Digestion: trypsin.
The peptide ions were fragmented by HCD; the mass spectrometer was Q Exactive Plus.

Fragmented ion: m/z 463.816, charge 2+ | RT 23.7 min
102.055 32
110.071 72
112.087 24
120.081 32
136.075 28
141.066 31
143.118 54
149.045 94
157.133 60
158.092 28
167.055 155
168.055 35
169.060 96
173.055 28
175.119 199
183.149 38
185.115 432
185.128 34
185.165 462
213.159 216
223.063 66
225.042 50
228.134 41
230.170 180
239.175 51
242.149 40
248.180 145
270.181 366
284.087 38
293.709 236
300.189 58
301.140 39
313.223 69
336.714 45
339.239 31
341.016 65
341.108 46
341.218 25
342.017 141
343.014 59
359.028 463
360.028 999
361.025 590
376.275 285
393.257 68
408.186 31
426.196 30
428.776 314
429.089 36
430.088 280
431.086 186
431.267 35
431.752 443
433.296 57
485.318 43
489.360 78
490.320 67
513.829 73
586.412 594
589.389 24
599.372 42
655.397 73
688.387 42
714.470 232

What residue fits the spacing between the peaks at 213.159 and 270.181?
The gap amounts to 57.022; the matching residue is glycine (G) at residue mass 57.021.

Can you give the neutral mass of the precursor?
The m/z less the proton mass (1.00728), all multiplied by 2, is 925.617 Da.

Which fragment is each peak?
y1 = 376.275, y2 = 489.360, y3 = 586.412, y5 = 714.470, b2 = 213.159, b3 = 270.181, b4 = 341.218, a2 = 185.165, a4 = 313.223, internal VGA = 228.134, cleaved tag = 230.170

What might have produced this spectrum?
- IVGAPLK(+229.16)	95%

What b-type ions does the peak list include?
b2, b3 and b4.